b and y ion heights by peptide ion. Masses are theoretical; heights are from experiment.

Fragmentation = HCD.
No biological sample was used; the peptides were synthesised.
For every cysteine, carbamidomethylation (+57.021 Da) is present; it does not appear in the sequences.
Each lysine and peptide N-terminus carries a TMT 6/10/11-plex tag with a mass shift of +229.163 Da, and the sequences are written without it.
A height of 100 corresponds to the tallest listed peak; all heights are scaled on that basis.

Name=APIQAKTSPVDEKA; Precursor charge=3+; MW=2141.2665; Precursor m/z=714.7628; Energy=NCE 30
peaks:
301.21/91 (b1)
447.31/16 (y2)
511.34/5 (b3)
534.35/26 (b6 2+)
576.36/57 (y3)
584.88/30 (b7 2+)
628.39/70 (b8 2+)
639.40/8 (b4)
710.44/8 (b5)
726.45/10 (b10 2+)
752.44/9 (y10 2+)
783.97/81 (b11 2+)
816.47/8 (y11 2+)
848.49/15 (b12 2+)
887.50/33 (y6)
921.54/100 (y13 2+)
974.54/10 (y7)
1075.58/9 (y8)
$$$$

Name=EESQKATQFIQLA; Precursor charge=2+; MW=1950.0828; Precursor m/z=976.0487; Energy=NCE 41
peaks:
203.14/3 (y2)
359.21/25 (b1)
488.26/22 (b2)
566.32/25 (b6 2+)
575.29/11 (b3)
616.85/41 (b7 2+)
680.88/100 (b8 2+)
703.35/14 (b4)
754.41/40 (b9 2+)
796.95/7 (y12 2+)
810.95/9 (b10 2+)
820.46/1 (y7)
874.98/3 (b11 2+)
1060.60/6 (b5)
1131.64/5 (b6)
1232.69/2 (b7)
1360.75/3 (b8)
$$$$

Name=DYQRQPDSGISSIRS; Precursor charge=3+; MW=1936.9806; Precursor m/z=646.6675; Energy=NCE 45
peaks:
106.05/4 (y1)
262.15/14 (y2)
345.20/100 (b1)
375.24/11 (y3)
396.71/48 (b4 2+)
460.74/16 (b5 2+)
461.24/7 (y9 2+)
462.27/20 (y4)
508.26/74 (b2)
509.27/21 (b6 2+)
549.30/31 (y5)
566.78/64 (b7 2+)
610.30/14 (b8 2+)
636.32/59 (b3)
638.81/70 (b9 2+)
662.38/11 (y6)
695.35/23 (b10 2+)
719.40/70 (y7)
738.87/20 (b11 2+)
782.38/13 (b12 2+)
792.42/17 (b4)
797.40/14 (y14 2+)
806.44/88 (y8)
838.93/5 (b13 2+)
921.46/15 (y9)
1018.52/44 (y10)
1146.57/7 (y11)
$$$$

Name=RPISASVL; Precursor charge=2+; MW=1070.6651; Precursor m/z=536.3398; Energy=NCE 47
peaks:
132.10/52 (y1)
231.17/22 (y2)
342.22/79 (b4 2+)
377.74/51 (b5 2+)
386.27/100 (b1)
421.26/95 (b6 2+)
470.79/7 (b7 2+)
483.32/9 (b2)
596.41/10 (b3)
683.44/29 (b4)
754.48/36 (b5)
841.51/54 (b6)
$$$$

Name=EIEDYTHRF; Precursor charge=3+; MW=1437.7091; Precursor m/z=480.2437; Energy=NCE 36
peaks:
166.09/5 (y1)
230.13/11 (y3 2+)
280.65/6 (y4 2+)
322.19/14 (y2)
359.21/58 (b1)
362.18/2 (y5 2+)
459.25/44 (y3)
472.30/51 (b2)
560.29/52 (y4)
601.34/34 (b3)
716.37/100 (b4)
723.36/17 (y5)
838.38/12 (y6)
879.43/6 (b5)
967.43/4 (y7)
$$$$

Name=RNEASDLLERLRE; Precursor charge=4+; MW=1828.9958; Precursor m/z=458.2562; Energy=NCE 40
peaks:
148.06/1 (y1)
193.64/5 (b1 2+)
250.66/3 (b2 2+)
287.18/5 (y4 2+)
304.16/3 (y2)
315.18/8 (b3 2+)
350.70/2 (b4 2+)
351.70/1 (y5 2+)
386.27/1 (b1)
394.22/7 (b5 2+)
408.24/2 (y6 2+)
417.25/5 (y3)
451.73/100 (b6 2+)
464.78/22 (y7 2+)
471.93/3 (b10 3+)
508.27/13 (b7 2+)
522.30/4 (y8 2+)
565.81/14 (y9 2+)
601.33/6 (y10 2+)
629.34/3 (b9 2+)
722.87/2 (y12 2+)
902.45/4 (b6)
1015.54/1 (b7)
$$$$

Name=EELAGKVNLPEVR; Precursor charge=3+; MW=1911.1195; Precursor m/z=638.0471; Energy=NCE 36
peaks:
175.12/42 (y1)
274.19/100 (y2)
359.21/15 (b1)
403.23/1 (y3)
488.26/22 (b2)
500.28/15 (y4)
543.83/21 (b6 2+)
592.37/2 (y8 2+)
593.37/16 (b7 2+)
601.34/12 (b3)
613.37/5 (y5)
620.88/7 (y9 2+)
650.39/62 (b8 2+)
656.40/9 (y10 2+)
672.38/10 (b4)
706.93/48 (b9 2+)
712.94/11 (y11 2+)
727.41/9 (y6)
729.40/4 (b5)
755.46/4 (b10 2+)
777.46/11 (y12 2+)
819.98/75 (b11 2+)
826.48/7 (y7)
869.51/18 (b12 2+)
1086.66/2 (b6)
1185.72/1 (b7)
1240.76/3 (y9)
1311.79/3 (y10)
$$$$

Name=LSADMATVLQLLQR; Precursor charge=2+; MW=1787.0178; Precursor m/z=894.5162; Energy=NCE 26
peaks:
175.12/25 (y1)
303.18/7 (y2)
343.25/52 (b1)
416.26/7 (y3)
430.29/18 (b2)
501.32/16 (b3)
529.35/9 (y4)
616.35/100 (b4)
657.40/10 (y5)
747.39/17 (b5)
770.49/17 (y6)
818.43/18 (b6)
869.56/9 (y7)
919.48/10 (b7)
970.60/18 (y8)
1018.54/18 (b8)
1041.64/14 (y9)
1131.63/14 (b9)
1172.68/78 (y10)
1259.69/10 (b10)
1287.71/14 (y11)
1358.75/11 (y12)
1445.78/39 (y13)
1485.85/6 (b12)
$$$$

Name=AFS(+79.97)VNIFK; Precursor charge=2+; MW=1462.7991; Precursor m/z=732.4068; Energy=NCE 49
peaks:
301.21/100 (b1)
376.28/54 (y1)
448.28/34 (b2)
523.34/43 (y2)
636.43/13 (y3)
750.47/10 (y4)
849.54/3 (y5)
$$$$

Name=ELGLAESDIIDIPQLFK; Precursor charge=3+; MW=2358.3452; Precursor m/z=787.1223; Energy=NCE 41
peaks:
359.21/26 (b1)
376.28/47 (y1)
431.27/6 (y5 2+)
472.30/19 (b2)
523.34/57 (y2)
529.32/32 (b3)
636.43/44 (y3)
642.40/62 (b4)
713.44/50 (b5)
764.49/12 (y4)
842.48/37 (b6)
861.54/61 (y5)
929.51/6 (b7)
1044.54/100 (b8)
1157.63/13 (b9)
1385.74/16 (b11)
$$$$